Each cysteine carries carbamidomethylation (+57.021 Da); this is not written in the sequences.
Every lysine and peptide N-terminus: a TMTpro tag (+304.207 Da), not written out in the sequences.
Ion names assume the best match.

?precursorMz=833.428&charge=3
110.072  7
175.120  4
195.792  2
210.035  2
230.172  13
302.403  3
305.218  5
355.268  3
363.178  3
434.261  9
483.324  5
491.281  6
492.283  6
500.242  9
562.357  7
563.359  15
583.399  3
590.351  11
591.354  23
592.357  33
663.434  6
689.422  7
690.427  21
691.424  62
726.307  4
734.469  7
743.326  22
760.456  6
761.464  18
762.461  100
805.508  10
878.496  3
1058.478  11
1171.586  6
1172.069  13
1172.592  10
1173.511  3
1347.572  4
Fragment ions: 110.072 Imm-H | 175.120 y1 | 305.218 tag ion | 363.178 y3 | 483.324 b3++ | 500.242 y4 | 726.307 y6-NH3 | 743.326 y6 | 878.496 b10++ | 1058.478 y9 | 1173.511 y10 | 1347.572 y12
Hits:
1) KVEWSSDTVDNEHMGR 0.99
PTMs: only the fixed ones; Calculated mass: 2497.2517 Da; Explained intensity: 17%; Cleavages seen: 8 of 15; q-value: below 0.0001; Protein: E3 ubiquitin-protein ligase PPP1R11 (Ppp1r11, Q8K1L5); Location: 45-60; Protein's organism: Mus musculus; Residues whose order the peaks leave open: K1-E3, T8-D10, N11-E12, M14-G15

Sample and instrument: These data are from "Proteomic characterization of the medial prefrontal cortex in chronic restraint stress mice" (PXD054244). Sample origin: Mus musculus. Sample details: material: medial prefrontal cortex. Protein cleavage by trypsin. Note that the instrument was Orbitrap Fusion Lumos.